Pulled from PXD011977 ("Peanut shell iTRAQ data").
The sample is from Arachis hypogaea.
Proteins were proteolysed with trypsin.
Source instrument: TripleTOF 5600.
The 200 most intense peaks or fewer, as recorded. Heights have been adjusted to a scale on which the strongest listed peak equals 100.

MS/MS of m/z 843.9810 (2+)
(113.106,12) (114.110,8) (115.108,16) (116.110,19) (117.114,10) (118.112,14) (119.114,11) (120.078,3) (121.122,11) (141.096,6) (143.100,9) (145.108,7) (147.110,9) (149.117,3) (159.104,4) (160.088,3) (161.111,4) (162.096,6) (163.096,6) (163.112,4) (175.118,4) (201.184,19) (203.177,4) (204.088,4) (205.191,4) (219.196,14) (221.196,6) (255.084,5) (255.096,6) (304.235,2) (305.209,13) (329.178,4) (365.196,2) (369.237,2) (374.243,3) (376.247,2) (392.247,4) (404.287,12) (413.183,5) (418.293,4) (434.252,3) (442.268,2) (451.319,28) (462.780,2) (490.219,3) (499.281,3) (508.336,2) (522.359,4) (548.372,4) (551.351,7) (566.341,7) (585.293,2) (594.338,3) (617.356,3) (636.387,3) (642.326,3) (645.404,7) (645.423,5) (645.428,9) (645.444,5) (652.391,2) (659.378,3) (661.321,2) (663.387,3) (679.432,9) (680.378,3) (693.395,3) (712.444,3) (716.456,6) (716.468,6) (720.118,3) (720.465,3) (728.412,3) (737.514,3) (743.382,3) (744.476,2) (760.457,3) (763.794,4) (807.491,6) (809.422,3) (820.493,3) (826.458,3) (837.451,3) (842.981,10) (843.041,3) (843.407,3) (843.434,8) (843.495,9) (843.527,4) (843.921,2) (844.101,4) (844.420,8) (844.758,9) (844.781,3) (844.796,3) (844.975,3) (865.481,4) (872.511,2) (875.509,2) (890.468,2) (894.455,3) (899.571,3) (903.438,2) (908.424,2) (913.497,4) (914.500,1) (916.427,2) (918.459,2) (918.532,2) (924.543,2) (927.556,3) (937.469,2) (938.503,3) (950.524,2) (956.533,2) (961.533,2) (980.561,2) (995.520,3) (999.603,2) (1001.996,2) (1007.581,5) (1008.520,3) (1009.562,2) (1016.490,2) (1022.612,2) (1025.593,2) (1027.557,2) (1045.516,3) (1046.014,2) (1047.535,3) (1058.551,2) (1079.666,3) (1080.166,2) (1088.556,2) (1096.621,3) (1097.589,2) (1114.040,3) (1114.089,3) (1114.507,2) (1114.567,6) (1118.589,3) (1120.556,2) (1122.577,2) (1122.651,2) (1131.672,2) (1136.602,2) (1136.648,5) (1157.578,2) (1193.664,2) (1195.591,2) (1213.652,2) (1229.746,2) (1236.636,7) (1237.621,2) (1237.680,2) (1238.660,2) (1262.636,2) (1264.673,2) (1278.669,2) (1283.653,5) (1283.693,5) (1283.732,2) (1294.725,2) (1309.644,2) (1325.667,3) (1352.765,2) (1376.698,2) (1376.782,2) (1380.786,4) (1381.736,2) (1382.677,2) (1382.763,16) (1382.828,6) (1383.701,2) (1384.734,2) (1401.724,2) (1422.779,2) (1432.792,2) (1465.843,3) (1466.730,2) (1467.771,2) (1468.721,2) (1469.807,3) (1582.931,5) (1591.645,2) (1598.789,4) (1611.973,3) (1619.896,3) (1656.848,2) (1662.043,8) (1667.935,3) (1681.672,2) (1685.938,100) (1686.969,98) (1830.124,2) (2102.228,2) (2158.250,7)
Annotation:
y1+ +K(itraq8): 451.319
y2+ +D: 566.341
y3+ +L: 679.432
y5+ +GA: 807.491
y7+ +EA: 1007.581
y8+ +E: 1136.602
y9+ +F: 1283.693
b1+ +(itraq8)-V: 404.287
b2+ +F: 551.351
b4+ +EE: 809.422
b7+ +AGA: 1008.520
b9+ +LD: 1236.636
y8-H2O+: 1118.589
a3+: 652.391
tag reporter: 113.106
tag reporter: 114.110
tag reporter: 115.108
tag reporter: 116.110
tag reporter: 117.114
tag reporter: 118.112
tag reporter: 119.114
tag reporter: 121.122
Best hit: (itraq8)-VFEEAGALDK(itraq8)
Match confidence: high, 90%
Elemental formula: C62[13C]14H123N17[15N]2O23
Precursor mass error: +1.5 ppm
Observed mass: 1685.947 Da
Stretches of unproven order: G6-A7